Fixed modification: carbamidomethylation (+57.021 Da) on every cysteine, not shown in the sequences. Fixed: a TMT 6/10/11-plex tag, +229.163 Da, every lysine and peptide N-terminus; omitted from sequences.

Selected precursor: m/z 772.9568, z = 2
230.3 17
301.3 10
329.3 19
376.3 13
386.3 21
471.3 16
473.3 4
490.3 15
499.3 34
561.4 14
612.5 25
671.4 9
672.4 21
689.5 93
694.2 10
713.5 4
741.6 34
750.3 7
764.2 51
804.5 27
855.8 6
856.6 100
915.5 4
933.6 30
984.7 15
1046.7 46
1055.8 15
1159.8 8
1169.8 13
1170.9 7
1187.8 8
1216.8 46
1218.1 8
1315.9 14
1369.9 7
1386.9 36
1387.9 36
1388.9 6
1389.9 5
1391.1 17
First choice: VGILEDQANK
Confidence: 0.99
Close rivals: none
Error: +1.0 ppm; Intensity explained: 76%; Bond coverage: 9 of 9; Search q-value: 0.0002; From protein: Endoplasmin (PAPYR_2601, A0ABQ8UPP2); Neutral mass: 1543.899 Da
Ions assigned: a1 = 301.3, b1 = 329.3, y1 = 376.3, b2 = 386.3, a3 = 471.3, y2-NH3 = 473.3, y2 = 490.3, b3 = 499.3, y3 = 561.4, b4 = 612.5, y4 = 689.5, a5 = 713.5, b5 = 741.6, parent-H2O(2+) = 764.2, y5 = 804.5, b6 = 856.6, y6-H2O = 915.5, y6 = 933.6, b7 = 984.7, y7 = 1046.7, b8 = 1055.8, y8 = 1159.8, b9 = 1169.8, b9 iso1 = 1170.9, y9 = 1216.8

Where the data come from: The biological source of the sample is Paratrimastix pyriformis. Sample details: material: cells; tmt channels: differential centrifugation subcellular fractions (LOPIT). Digestion was done with trypsin. Recorded with CID fragmentation (instrument: Orbitrap Fusion). Fragment m/z values are accurate only to about 0.5.